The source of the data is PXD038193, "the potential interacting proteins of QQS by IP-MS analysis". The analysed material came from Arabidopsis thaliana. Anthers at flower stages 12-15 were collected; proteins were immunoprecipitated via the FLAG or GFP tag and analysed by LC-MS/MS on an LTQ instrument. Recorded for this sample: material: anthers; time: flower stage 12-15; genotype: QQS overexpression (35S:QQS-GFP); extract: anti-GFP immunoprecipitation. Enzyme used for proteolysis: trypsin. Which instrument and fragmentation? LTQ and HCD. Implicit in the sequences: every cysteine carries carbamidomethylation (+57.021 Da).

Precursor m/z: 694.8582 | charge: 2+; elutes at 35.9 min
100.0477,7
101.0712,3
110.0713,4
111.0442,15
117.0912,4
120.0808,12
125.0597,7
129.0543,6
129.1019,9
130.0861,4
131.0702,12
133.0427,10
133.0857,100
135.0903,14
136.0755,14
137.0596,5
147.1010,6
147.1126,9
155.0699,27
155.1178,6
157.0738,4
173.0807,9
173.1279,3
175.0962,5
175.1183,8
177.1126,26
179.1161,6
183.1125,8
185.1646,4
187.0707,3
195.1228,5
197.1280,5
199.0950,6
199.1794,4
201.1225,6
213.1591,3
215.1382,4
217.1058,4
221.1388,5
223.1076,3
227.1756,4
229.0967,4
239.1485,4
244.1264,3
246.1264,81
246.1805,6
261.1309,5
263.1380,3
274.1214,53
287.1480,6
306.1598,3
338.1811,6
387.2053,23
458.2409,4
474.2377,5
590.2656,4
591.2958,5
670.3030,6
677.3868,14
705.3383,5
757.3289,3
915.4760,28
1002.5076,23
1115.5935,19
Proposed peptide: CLLSPLNTEDVK, probability 0.99
Precursor mass error: +0.1 ppm
Matched intensity: 41%
Measured neutral mass: 1387.702 Da
Residues whose order the peaks leave open: C1-L2, P5-L6, T8-D10
Peak annotations: y1-H2O 129.1019, y1-NH3 130.0861, a1 133.0427, y1 147.1126, a2 246.1264, y2 246.1805, b2 274.1214, b3 387.2053, y8(2+) 458.2409, b4 474.2377, y5 591.2958, int. PLNTED 670.3030, y6 705.3383, y8 915.4760, y9 1002.5076, y10 1115.5935